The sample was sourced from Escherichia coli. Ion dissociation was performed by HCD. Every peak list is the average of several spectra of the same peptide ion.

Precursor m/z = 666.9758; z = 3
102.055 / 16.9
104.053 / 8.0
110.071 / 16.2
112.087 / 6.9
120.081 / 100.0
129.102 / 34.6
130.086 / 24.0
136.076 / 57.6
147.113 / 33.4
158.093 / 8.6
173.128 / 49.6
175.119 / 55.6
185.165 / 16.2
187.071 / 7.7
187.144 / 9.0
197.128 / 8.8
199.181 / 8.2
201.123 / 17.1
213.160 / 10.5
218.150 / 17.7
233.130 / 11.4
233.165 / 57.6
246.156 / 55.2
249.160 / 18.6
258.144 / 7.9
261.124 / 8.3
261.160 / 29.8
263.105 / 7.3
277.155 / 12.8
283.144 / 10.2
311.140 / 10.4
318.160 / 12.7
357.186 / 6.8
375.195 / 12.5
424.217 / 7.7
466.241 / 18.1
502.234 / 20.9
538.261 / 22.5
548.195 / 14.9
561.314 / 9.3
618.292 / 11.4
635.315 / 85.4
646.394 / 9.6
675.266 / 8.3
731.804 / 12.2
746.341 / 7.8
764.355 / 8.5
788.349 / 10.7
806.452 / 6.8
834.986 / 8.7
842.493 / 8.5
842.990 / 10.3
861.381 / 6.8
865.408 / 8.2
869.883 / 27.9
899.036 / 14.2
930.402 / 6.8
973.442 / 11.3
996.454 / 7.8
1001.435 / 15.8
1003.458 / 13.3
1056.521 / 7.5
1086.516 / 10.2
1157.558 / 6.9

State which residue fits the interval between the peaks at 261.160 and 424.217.
The difference is 163.057, which corresponds to tyrosine (Y), residue mass 163.063.

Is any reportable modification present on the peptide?
Yes. On the peptide: a sodium ion in place of a proton on E7.

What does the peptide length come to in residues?
16 amino acid residues.

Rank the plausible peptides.
#1 LFYLISEDMTEPYEAR, carrying a sodium ion in place of a proton (+21.982 Da) at an undetermined site (confidence 0.99)

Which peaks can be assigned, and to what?
102.055: Imm-E
104.053: Imm-M
112.087: Imm-R-NH3
120.081: Imm-F
136.076: Imm-Y
158.093: y_1-NH3
173.128: internal IS-CO
175.119: y_1
201.123: internal IS
233.165: a_2
246.156: y_2
249.160: internal YL-CO
261.124: y_4-NH3^2
261.160: b_2
277.155: internal YL
283.144: internal FY-CO
311.140: internal FY
318.160: y_5^2
357.186: y_3-H2O
375.195: y_3
424.217: b_3
538.261: y_4
618.292: y_5-NH3
635.315: y_5
675.266: y_11^2
731.804: y_12^2
746.341: y_6-H2O
764.355: y_6
788.349: y_13^2
861.381: y_14-NH3^2
865.408: y_7
869.883: y_14^2
996.454: y_8
1003.458: b_8

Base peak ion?
m/z: 120.081 | Ion: Imm-F | Description: the immonium ion of phenylalanine